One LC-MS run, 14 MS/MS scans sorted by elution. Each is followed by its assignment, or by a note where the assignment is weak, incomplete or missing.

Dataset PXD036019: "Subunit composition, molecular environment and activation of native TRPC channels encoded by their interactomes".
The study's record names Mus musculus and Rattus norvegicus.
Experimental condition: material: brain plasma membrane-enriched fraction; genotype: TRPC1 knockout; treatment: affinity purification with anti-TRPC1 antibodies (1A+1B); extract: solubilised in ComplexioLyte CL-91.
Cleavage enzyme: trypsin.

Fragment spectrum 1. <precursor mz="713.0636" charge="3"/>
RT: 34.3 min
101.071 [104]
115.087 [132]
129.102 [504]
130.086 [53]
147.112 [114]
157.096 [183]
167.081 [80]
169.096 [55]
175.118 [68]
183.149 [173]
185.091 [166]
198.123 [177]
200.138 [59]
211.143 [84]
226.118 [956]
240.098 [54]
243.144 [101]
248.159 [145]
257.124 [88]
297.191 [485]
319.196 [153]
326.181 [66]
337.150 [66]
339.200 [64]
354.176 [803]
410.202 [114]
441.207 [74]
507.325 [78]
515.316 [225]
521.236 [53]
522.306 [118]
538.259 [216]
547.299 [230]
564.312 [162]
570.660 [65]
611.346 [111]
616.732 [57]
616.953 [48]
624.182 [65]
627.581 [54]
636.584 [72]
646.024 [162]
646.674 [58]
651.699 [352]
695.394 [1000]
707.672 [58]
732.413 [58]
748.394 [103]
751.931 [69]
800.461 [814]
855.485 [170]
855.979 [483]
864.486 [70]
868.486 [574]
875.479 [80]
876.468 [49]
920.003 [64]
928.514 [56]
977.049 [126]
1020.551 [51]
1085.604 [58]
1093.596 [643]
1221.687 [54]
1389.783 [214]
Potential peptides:
1. PSPQQPIPAKPQPQQPVATK [firm, 99%]
Fragment ions: 147.112 [y1], 248.159 [y2], 319.196 [y3], 515.316 [y5], 868.486 [y8], 1093.596 [y10], 547.299 [y10++], 1221.687 [y11], 611.346 [y11++], 1389.783 [y13], 695.394 [y13++], 751.931 [y14++], 800.461 [y15++], 864.486 [y16++], 928.514 [y17++], 977.049 [y18++], 651.699 [y18+++], 1020.551 [y19++], 185.091 [b2], 410.202 [b4], 538.259 [b5], 748.394 [b7], 129.102 [y1-H2O], 130.086 [y1-NH3], 855.485 [y16-H2O++], 855.979 [y16-NH3++], 920.003 [y17-NH3++], 167.081 [b2-H2O], 521.236 [b5-NH3], 157.096 [a2], 169.096 [internal PA], 183.149 [internal PI-CO], 198.123 [internal PQ-CO], 200.138 [internal AK], 211.143 [internal PI], 226.118 [internal PQ], 257.124 [internal QQ], 297.191 [internal PAK], 339.200 [internal QPI], 354.176 [internal PQQ], 441.207 [internal SPQQ], 507.325 [internal PIPAK], 522.306 [internal PAKPQ], 564.312 [internal PQQPI], 101.071 [imm Q]

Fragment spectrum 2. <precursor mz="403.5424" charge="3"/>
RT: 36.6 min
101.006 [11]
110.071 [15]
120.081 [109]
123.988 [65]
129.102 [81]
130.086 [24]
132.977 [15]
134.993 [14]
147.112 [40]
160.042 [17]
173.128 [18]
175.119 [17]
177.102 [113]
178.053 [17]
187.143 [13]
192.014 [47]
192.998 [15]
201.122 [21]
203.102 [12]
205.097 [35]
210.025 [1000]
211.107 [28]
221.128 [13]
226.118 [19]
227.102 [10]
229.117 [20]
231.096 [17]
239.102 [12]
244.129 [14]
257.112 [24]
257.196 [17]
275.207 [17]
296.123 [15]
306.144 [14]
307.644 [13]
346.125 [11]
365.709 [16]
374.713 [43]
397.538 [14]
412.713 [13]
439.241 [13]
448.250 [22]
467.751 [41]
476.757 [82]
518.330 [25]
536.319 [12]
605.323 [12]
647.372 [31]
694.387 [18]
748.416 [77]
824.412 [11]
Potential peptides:
1. (fo)-DLGFTEDKKK [fair, 80%]
Fragment ions: 147.112 [y1], 275.207 [y2], 518.330 [y4], 647.372 [y5], 748.416 [y6], 374.713 [y6++], 448.250 [y7++], 476.757 [y8++], 257.112 [b2], 129.102 [y1-H2O], 130.086 [y1-NH3], 257.196 [y2-H2O], 365.709 [y6-H2O++], 439.241 [y7-H2O++], 467.751 [y8-H2O++], 239.102 [b2-H2O], 296.123 [b3-H2O], 229.117 [a2], 397.538 [parent-H2O+++], 306.144 [internal GFT], 346.125 [internal TED], 120.081 [imm F]

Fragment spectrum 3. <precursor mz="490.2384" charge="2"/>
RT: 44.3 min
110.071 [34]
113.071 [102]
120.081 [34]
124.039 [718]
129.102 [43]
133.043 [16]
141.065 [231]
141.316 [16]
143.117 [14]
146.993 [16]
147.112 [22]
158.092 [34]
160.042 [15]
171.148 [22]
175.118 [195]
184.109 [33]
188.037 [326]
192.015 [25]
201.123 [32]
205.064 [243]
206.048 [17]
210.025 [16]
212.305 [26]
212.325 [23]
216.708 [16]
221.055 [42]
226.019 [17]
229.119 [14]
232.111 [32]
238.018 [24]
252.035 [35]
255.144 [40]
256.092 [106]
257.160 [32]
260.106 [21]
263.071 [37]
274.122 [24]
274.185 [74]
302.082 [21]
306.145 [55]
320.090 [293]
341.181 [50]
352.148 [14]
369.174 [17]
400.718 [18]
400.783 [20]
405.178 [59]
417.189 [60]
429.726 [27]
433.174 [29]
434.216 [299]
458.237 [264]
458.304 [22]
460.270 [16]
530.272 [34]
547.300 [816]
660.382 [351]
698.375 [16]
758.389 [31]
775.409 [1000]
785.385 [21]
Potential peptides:
1. GM(ox)DILC(cam)VR [firm, 99%]
Fragment ions: 175.118 [y1], 274.185 [y2], 434.216 [y3], 547.300 [y4], 660.382 [y5], 775.409 [y6], 205.064 [b2], 320.090 [b3], 433.174 [b4], 158.092 [y1-NH3], 257.160 [y2-NH3], 417.189 [y3-NH3], 530.272 [y4-NH3], 758.389 [y6-NH3], 141.065 [b2-CH4SO], 256.092 [b3-CH4SO], 302.082 [b3-H2O], 369.174 [b4-CH4SO], 405.178 [a4], 458.237 [parent-CH4SO++], 201.123 [internal DI-CO], 229.119 [internal DI], 232.111 [internal C(cam)V-CO], 260.106 [internal C(cam)V], 263.071 [internal M(ox)D], 274.122 [internal LC(cam)], 133.043 [imm C(cam)]

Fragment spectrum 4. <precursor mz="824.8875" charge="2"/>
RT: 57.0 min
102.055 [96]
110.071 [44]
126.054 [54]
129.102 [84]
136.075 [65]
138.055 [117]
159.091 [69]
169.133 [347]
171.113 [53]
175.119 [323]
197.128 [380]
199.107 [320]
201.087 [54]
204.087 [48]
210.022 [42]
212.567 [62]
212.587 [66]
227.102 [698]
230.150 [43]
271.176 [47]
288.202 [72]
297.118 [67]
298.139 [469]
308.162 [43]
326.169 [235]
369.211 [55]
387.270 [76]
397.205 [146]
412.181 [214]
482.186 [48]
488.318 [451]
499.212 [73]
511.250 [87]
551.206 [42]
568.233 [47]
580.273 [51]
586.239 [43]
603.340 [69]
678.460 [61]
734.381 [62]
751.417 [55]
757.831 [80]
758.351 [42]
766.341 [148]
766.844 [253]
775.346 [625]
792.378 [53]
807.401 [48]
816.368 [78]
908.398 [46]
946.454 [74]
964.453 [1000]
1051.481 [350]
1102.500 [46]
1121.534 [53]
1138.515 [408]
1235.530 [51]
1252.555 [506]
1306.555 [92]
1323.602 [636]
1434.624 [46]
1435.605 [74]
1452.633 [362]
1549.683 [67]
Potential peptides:
1. VPEANSS(fo)WM(ox)DTVIR [tentative, 40%]
2. VPEANSS(fo)W(ox)MDTVIR [speculative, 15%]
Fragment ions for the first candidate: 175.119 [y1], 288.202 [y2], 387.270 [y3], 488.318 [y4], 603.340 [y5], 1051.481 [y8], 1138.515 [y9], 1252.555 [y10], 1323.602 [y11], 1452.633 [y12], 1549.683 [y13], 775.346 [y13++], 197.128 [b2], 326.169 [b3], 397.205 [b4], 511.250 [b5], 271.176 [y2-NH3], 1235.530 [y10-NH3], 1306.555 [y11-NH3], 1434.624 [y12-H2O], 1435.605 [y12-NH3], 766.341 [y13-H2O++], 308.162 [b3-H2O], 580.273 [b6-H2O], 169.133 [a2], 369.211 [a4], 816.368 [parent-NH3++], 199.107 [internal PE-CO], 201.087 [internal EA], 227.102 [internal PE], 298.139 [internal PEA], 412.181 [internal PEAN], 499.212 [internal PEANS], 102.055 [imm E], 159.091 [imm W], 766.844 [y13-H2O++ isotope]

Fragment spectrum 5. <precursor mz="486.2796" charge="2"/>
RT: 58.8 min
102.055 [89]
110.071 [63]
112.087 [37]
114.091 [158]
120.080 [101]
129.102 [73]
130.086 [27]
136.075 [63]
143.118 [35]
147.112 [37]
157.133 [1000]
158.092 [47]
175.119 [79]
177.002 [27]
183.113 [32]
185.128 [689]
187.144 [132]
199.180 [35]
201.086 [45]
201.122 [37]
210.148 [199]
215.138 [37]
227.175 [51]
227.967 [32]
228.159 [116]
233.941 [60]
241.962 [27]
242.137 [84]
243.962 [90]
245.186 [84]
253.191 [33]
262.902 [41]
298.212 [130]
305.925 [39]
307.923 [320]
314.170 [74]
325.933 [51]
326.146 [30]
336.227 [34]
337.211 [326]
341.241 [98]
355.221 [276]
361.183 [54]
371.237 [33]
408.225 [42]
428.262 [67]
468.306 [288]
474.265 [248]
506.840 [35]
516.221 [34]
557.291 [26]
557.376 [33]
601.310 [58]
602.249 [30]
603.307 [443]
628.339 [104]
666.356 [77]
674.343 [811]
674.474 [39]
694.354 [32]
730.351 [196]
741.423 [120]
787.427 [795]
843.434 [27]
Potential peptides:
1. AILAELT(fo)GR [good, 90%]
Fragment ions: 175.119 [y1], 361.183 [y3], 474.265 [y4], 603.307 [y5], 674.343 [y6], 787.427 [y7], 185.128 [b2], 298.212 [b3], 158.092 [y1-NH3], 157.133 [a2], 199.180 [internal IL-CO], 201.086 [internal AE], 227.175 [internal IL], 314.170 [internal LAE], 102.055 [imm E], 112.087 [imm R-NH3]

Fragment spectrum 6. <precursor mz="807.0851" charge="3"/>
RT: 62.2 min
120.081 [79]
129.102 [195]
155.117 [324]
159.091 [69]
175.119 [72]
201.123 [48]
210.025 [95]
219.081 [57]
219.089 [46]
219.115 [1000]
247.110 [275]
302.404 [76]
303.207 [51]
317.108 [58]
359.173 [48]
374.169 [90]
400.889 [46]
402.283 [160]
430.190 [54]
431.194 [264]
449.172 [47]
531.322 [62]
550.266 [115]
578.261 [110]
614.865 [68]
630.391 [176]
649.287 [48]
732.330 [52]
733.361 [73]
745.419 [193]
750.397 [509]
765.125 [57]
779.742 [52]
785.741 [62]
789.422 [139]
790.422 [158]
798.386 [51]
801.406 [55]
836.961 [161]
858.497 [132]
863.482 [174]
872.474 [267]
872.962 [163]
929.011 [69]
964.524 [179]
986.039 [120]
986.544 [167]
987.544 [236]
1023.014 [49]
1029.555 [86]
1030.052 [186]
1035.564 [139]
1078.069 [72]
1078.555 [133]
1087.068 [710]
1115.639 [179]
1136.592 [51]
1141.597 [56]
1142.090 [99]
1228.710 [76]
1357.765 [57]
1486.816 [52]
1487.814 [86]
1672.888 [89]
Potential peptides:
1. M(ox)VN(deam)SNLASVEELKEIDVEVRK [fair, 70%]
2. M(ox)VNSN(deam)LASVEELKEIDVEVRK [speculative, 25%]
Fragment ions for the first candidate: 402.283 [y3], 531.322 [y4], 630.391 [y5], 745.419 [y6], 858.497 [y7], 987.544 [y8], 1115.639 [y9], 1228.710 [y10], 614.865 [y10++], 1357.765 [y11], 1486.816 [y12], 1672.888 [y14], 836.961 [y14++], 872.474 [y15++], 929.011 [y16++], 986.039 [y17++], 1029.555 [y18++], 1087.068 [y19++], 1136.592 [y20++], 247.110 [b2], 449.172 [b4], 129.102 [y1-H2O], 1078.069 [y19-H2O++], 1078.555 [y19-NH3++], 219.115 [a2], 785.741 [parent-CH4SO+++], 801.406 [parent-NH3+++], 317.108 [internal N(deam)SN], 430.190 [internal N(deam)SNL], 872.962 [y15++ isotope], 986.544 [y17++ isotope], 1030.052 [y18++ isotope], 1487.814 [y12 isotope]

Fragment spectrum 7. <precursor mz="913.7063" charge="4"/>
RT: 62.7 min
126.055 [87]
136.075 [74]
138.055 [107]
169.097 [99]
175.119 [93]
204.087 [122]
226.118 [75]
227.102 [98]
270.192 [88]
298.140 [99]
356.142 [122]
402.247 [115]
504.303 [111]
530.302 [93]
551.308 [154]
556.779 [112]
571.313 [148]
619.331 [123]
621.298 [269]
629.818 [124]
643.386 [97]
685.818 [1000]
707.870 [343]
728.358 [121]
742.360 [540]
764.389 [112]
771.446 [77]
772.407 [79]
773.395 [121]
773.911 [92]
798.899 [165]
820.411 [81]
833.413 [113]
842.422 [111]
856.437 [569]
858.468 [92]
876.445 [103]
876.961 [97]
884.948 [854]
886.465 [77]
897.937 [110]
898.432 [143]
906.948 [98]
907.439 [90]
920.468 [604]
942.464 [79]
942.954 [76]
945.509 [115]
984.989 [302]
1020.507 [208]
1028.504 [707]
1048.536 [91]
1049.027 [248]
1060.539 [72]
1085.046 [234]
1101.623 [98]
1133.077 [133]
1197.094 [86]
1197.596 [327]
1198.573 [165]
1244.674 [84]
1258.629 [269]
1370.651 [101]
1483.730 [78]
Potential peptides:
1. RLPHN(deam)ATTGYEELLSEAGPAEPTDSSGALQGGLRR [good, 90%]
Fragment ions: 175.119 [y1], 551.308 [y11++], 707.870 [y14++], 856.437 [y17++], 884.948 [y18++], 920.468 [y19++], 984.989 [y20++], 1028.504 [y21++], 1085.046 [y22++], 270.192 [b2], 504.303 [b4], 619.331 [b5], 556.779 [b10++], 621.298 [b11++], 685.818 [b12++], 1483.730 [b13], 742.360 [b13++], 798.899 [b14++], 842.422 [b15++], 906.948 [b16++], 942.464 [b17++], 876.445 [y18-NH3++], 1133.077 [y23-NH3++], 1197.094 [y24-H2O++], 1197.596 [y24-NH3++], 833.413 [b15-H2O++], 897.937 [b16-H2O++], 898.432 [b16-NH3++], 169.097 [internal PA], 226.118 [internal AGP], 227.102 [internal EP], 298.140 [internal PAE], 136.075 [imm Y], 876.961 [y18-NH3++ isotope], 907.439 [b16++ isotope], 942.954 [b17++ isotope]

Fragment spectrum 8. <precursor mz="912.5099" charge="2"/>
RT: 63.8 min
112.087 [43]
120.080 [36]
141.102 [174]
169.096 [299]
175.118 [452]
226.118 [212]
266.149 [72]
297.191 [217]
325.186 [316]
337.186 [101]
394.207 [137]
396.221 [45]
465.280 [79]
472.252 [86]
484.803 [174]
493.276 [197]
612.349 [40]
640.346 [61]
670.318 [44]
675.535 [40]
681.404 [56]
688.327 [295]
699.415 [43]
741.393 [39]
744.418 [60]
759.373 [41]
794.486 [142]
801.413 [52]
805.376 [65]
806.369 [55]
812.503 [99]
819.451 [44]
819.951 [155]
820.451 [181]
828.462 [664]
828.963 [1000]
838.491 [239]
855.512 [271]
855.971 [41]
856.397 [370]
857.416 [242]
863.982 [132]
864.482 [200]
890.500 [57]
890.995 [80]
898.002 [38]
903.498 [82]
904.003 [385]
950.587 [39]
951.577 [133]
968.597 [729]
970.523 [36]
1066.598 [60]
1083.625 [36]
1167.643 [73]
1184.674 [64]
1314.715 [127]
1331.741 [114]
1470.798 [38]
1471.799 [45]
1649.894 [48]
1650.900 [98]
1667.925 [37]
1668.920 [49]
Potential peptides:
1. PAPAGVFTDIPISNIRR [firm, 99%]
Fragment ions: 175.118 [y1], 855.512 [y7], 968.597 [y8], 484.803 [y8++], 1083.625 [y9], 1184.674 [y10], 1331.741 [y11], 744.418 [y13++], 828.462 [y15++], 863.982 [y16++], 169.096 [b2], 266.149 [b3], 337.186 [b4], 394.207 [b5], 493.276 [b6], 640.346 [b7], 741.393 [b8], 1649.894 [b16], 838.491 [y7-NH3], 950.587 [y8-H2O], 951.577 [y8-NH3], 1167.643 [y10-NH3], 1314.715 [y11-NH3], 1470.798 [y13-NH3], 819.451 [y15-H2O++], 819.951 [y15-NH3++], 141.102 [a2], 465.280 [a6], 612.349 [a7], 903.498 [parent-H2O++], 226.118 [internal PAG], 325.186 [internal PAGV], 472.252 [internal PAGVF], 681.404 [internal PISNIR], 112.087 [imm R-NH3], 120.080 [imm F], 820.451 [y15-NH3++ isotope], 828.963 [y15++ isotope], 864.482 [y16++ isotope], 1471.799 [y13-NH3 isotope]

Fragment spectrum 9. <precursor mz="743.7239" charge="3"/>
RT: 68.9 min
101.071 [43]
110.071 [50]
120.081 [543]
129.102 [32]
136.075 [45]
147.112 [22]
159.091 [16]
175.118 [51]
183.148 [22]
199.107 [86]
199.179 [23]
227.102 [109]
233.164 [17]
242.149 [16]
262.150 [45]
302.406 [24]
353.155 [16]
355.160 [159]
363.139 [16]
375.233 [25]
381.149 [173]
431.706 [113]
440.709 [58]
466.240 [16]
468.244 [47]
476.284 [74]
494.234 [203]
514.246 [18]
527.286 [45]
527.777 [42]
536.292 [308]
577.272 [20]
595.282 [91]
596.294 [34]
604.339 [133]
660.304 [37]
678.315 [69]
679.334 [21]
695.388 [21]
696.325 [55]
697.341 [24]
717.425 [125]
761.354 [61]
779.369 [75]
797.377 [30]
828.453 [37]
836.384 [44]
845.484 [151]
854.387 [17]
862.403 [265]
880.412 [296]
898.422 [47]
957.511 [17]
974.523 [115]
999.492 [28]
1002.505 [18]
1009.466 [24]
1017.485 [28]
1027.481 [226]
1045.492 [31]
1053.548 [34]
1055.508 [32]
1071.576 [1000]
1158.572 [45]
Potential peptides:
1. (fo)-NTHITTTTFIPEQIQTLSR [fair, 75%]
2. NT(fo)HITTTTFIPEQIQTLSR [speculative, 15%]
Fragment ions for the first candidate: 175.118 [y1], 262.150 [y2], 375.233 [y3], 476.284 [y4], 604.339 [y5], 717.425 [y6], 845.484 [y7], 974.523 [y8], 1071.576 [y9], 536.292 [y9++], 381.149 [b3], 494.234 [b4], 595.282 [b5], 696.325 [b6], 797.377 [b7], 898.422 [b8], 1045.492 [b9], 1158.572 [b10], 828.453 [y7-NH3], 527.286 [y9-H2O++], 527.777 [y9-NH3++], 363.139 [b3-H2O], 577.272 [b5-H2O], 678.315 [b6-H2O], 779.369 [b7-H2O], 880.412 [b8-H2O], 440.709 [b8-H2O++], 1027.481 [b9-H2O], 514.246 [b9-H2O++], 353.155 [a3], 466.240 [a4], 1017.485 [a9], 199.107 [internal PE-CO], 227.102 [internal PE], 242.149 [internal QI], 355.160 [internal PEQ], 468.244 [internal IPEQ], 596.294 [internal PEQIQ], 697.341 [internal PEQIQT], 101.071 [imm Q], 110.071 [imm H], 120.081 [imm F]

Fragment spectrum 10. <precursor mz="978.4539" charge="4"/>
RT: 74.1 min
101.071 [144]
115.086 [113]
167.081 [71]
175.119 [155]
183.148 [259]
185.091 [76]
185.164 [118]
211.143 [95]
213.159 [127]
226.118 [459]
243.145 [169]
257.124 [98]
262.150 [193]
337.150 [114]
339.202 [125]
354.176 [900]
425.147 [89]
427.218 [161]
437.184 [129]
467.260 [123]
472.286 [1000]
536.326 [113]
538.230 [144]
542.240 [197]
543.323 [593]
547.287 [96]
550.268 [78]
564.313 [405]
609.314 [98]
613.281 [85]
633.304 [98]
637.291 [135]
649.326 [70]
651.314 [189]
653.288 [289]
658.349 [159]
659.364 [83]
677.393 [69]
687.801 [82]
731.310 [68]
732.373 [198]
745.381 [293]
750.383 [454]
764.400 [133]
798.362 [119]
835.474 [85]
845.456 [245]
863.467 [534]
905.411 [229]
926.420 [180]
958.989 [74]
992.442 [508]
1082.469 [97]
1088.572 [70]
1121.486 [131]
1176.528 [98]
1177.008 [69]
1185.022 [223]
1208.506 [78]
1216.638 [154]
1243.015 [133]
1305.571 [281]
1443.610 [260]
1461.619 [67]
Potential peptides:
1. VLTC(cam)YLLPQQPLPSLEDAGQQSS(ph)PSESC(cam)SDAPLSR [good, 90%]
Fragment ions: 175.119 [y1], 262.150 [y2], 472.286 [y4], 543.323 [y5], 658.349 [y6], 745.381 [y7], 905.411 [y8], 992.442 [y9], 1121.486 [y10], 1208.506 [y11], 1305.571 [y12], 653.288 [y12++], 1243.015 [y23++], 213.159 [b2], 750.383 [b6], 863.467 [b7], 1088.572 [b9], 1216.638 [b10], 687.801 [y13-H3PO4++], 1461.619 [y14-H3PO4], 731.310 [y14-H3PO4++], 732.373 [b6-H2O], 845.456 [b7-H2O], 185.164 [a2], 835.474 [a7], 167.081 [internal PS-H2O], 183.148 [internal LP-CO], 185.091 [internal PS], 211.143 [internal LP], 226.118 [internal PQ], 257.124 [internal QQ], 339.202 [internal LPQ], 354.176 [internal PQQ], 425.147 [internal TC(cam)Y], 427.218 [internal PSLE], 437.184 [internal C(cam)YL], 467.260 [internal LPQQ], 538.230 [internal LTC(cam)Y], 542.240 [internal PSLED], 550.268 [internal C(cam)YLL], 564.313 [internal PQQPL], 613.281 [internal PSLEDA], 101.071 [imm Q]

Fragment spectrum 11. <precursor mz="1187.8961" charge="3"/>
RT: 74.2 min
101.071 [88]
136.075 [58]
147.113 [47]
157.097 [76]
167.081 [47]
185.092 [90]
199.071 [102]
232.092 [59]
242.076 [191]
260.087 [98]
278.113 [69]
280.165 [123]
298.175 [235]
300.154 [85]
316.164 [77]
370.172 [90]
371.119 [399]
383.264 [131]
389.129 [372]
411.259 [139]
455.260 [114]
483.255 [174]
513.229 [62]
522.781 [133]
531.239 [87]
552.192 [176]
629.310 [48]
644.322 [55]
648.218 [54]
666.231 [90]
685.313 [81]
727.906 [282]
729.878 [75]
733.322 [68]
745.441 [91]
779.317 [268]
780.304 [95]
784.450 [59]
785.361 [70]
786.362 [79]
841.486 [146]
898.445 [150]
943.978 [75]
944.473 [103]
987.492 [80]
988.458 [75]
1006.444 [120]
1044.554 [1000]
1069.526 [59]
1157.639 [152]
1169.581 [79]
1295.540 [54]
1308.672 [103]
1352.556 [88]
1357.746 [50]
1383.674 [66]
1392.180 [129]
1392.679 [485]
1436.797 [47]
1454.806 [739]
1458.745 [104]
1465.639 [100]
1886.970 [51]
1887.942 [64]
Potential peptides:
1. (fo)-SGSEYNLPAFMSLYSPTETPSGSSTTPSSGRPLK [speculative, 30%]
Fragment ions: 147.113 [y1], 841.486 [y8], 1458.745 [y15], 729.878 [y15++], 943.978 [y19++], 987.492 [y20++], 1392.180 [y27++], 260.087 [b3], 389.129 [b4], 552.192 [b5], 666.231 [b6], 779.317 [b7], 1383.674 [y27-NH3++], 242.076 [b3-H2O], 371.119 [b4-H2O], 648.218 [b6-H2O], 232.092 [a3], 300.154 [internal TTP], 316.164 [internal PAF], 136.075 [imm Y], 944.473 [y19++ isotope]

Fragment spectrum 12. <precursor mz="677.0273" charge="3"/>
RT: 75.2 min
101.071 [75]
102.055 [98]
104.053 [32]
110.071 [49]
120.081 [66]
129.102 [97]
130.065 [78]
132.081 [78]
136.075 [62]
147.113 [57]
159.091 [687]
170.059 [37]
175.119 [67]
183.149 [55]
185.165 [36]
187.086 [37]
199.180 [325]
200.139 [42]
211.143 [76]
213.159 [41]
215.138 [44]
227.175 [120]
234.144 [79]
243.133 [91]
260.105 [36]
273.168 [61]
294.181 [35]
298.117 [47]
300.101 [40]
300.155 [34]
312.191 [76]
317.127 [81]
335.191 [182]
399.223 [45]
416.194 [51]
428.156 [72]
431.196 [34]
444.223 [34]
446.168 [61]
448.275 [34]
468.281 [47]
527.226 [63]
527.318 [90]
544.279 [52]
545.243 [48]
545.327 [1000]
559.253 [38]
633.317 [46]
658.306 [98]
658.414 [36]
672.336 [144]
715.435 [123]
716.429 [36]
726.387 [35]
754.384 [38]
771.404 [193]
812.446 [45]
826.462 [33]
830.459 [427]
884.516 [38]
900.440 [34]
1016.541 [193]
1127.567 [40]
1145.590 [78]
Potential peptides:
1. LIEGMQVLEWN(deam)GIPLTSK [firm, 99%]
Fragment ions: 147.113 [y1], 234.144 [y2], 335.191 [y3], 448.275 [y4], 545.327 [y5], 273.168 [y5++], 658.414 [y6], 715.435 [y7], 830.459 [y8], 1016.541 [y9], 1145.590 [y10], 227.175 [b2], 544.279 [b5], 672.336 [b6], 771.404 [b7], 129.102 [y1-H2O], 159.091 [y3-H2O++], 527.318 [y5-H2O], 812.446 [y8-H2O], 1127.567 [y10-H2O], 754.384 [b7-NH3], 199.180 [a2], 183.149 [internal IP-CO], 185.165 [internal VL-CO], 211.143 [internal IP], 213.159 [internal VL], 215.138 [internal LT], 243.133 [internal IE], 260.105 [internal MQ], 294.181 [internal PLT-H2O], 300.155 [internal IEG], 312.191 [internal PLT], 317.127 [internal GMQ], 399.223 [internal PLTS], 416.194 [internal GMQV], 431.196 [internal IEGM], 446.168 [internal EGMQ], 101.071 [imm Q], 102.055 [imm E], 104.053 [imm M], 716.429 [y7 isotope]

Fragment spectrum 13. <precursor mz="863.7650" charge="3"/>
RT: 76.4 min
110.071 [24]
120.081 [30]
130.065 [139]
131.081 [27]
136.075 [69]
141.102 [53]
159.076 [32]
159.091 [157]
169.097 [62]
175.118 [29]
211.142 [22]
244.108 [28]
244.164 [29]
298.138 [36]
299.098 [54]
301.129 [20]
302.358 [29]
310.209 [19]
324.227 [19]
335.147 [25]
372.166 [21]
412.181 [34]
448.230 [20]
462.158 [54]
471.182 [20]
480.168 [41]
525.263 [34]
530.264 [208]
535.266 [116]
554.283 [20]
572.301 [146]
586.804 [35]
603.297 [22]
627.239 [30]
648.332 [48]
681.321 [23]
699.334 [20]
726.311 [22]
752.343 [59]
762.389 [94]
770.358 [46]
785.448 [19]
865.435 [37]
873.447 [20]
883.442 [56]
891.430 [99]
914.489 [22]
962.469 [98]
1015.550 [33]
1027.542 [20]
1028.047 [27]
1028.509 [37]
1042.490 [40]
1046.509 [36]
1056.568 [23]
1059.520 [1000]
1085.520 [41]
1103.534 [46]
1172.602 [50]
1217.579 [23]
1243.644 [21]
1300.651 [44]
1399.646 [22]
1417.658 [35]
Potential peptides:
1. SAGTDGPLALYGWGALPAENISLC(cam)R [firm, 99%]
Fragment ions: 175.118 [y1], 335.147 [y2], 448.230 [y3], 535.266 [y4], 762.389 [y6], 891.430 [y7], 962.469 [y8], 1059.520 [y9], 530.264 [y9++], 1172.602 [y10], 586.804 [y10++], 1243.644 [y11], 1300.651 [y12], 159.076 [b2], 699.334 [b8], 770.358 [b9], 883.442 [b10], 1046.509 [b11], 1103.534 [b12], 1417.658 [b15], 1042.490 [y9-NH3], 471.182 [b6-H2O], 681.321 [b8-H2O], 752.343 [b9-H2O], 865.435 [b10-H2O], 1028.509 [b11-H2O], 1085.520 [b12-H2O], 1399.646 [b15-H2O], 131.081 [a2], 141.102 [internal PA-CO], 169.097 [internal PA], 211.142 [internal PL], 244.108 [internal GW], 298.138 [internal PAE], 301.129 [internal GWG], 372.166 [internal GWGA], 412.181 [internal PAEN], 525.263 [internal PAENI], 136.075 [imm Y], 159.091 [imm W]

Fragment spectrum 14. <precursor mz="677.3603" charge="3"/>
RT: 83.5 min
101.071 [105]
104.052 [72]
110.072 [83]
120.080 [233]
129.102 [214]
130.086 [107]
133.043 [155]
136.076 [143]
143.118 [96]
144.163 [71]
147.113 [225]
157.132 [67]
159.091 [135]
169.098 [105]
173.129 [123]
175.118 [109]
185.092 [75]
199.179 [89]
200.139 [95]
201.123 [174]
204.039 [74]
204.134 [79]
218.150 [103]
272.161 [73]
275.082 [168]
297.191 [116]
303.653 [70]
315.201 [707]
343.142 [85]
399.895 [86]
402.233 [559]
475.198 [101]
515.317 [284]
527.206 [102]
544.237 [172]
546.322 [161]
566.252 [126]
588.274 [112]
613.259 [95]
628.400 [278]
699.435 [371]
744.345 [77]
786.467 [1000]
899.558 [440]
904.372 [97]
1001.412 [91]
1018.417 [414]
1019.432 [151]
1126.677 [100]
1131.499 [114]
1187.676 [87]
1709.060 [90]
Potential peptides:
1. AN(deam)NSGVSLC(cam)NLLSALISPAK [fair, 65%]
2. ANN(deam)SGVSLC(cam)NLLSALISPAK [speculative, 30%]
Fragment ions for the first candidate: 147.113 [y1], 218.150 [y2], 315.201 [y3], 402.233 [y4], 515.317 [y5], 628.400 [y6], 699.435 [y7], 786.467 [y8], 899.558 [y9], 1126.677 [y11], 544.237 [b6], 744.345 [b8], 904.372 [b9], 1018.417 [b10], 1131.499 [b11], 129.102 [y1-H2O], 130.086 [y1-NH3], 200.139 [y2-H2O], 201.123 [y2-NH3], 297.191 [y3-H2O], 527.206 [b6-NH3], 613.259 [b7-H2O], 1001.412 [b10-NH3], 169.098 [internal PA], 185.092 [internal SP], 272.161 [internal LSA], 275.082 [internal C(cam)N], 475.198 [internal SLC(cam)N], 133.043 [imm C(cam)], 1019.432 [b10 isotope]